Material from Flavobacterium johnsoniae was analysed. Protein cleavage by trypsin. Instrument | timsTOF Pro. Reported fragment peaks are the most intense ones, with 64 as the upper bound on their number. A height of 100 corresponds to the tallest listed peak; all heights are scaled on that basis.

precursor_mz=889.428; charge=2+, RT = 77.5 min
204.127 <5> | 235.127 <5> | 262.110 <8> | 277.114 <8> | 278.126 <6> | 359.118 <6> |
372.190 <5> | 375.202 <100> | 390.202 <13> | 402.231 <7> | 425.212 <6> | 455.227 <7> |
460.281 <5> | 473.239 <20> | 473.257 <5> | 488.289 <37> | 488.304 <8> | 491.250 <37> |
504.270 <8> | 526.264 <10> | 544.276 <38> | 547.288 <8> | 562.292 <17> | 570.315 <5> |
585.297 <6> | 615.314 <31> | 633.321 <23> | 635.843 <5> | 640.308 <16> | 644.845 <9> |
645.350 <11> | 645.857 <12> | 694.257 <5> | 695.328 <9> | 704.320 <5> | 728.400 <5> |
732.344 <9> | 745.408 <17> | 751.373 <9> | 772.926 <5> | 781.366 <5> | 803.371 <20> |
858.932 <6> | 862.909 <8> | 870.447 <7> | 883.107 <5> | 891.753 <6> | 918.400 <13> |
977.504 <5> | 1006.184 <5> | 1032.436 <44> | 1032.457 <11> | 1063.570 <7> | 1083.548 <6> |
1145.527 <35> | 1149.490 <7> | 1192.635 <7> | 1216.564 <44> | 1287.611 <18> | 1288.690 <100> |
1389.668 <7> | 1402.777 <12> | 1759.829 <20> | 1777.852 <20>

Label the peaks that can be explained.
526.264 -> y4, 640.308 -> y5 +N, 803.371 -> y6 +Y, 918.400 -> y7 +D, 1032.436 -> y8 +N, 1145.527 -> y9 +I, 1216.564 -> y10 +A, 1287.611 -> y11 +A, 751.373 -> y13 2+ +LT, 277.114 -> b2 +EF, 390.202 -> b3 +L, 491.250 -> b4 +T, 562.292 -> b5 +A, 633.321 -> b6 +A, 372.190 -> b3-H2O, 473.239 -> b4-H2O, 544.276 -> b5-H2O, 615.314 -> b6-H2O, 728.400 -> b7-H2O, 1777.852 -> p

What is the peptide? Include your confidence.
EFLTAAINDYNTMFK (high, 99%)
Likely also present: NFLIPQGFATLATPSAK (2+, m/z 888.49): 375.202 -> b3, 402.231 -> y4, 488.289 -> b4, 1063.570 -> y11, 1288.690 -> y13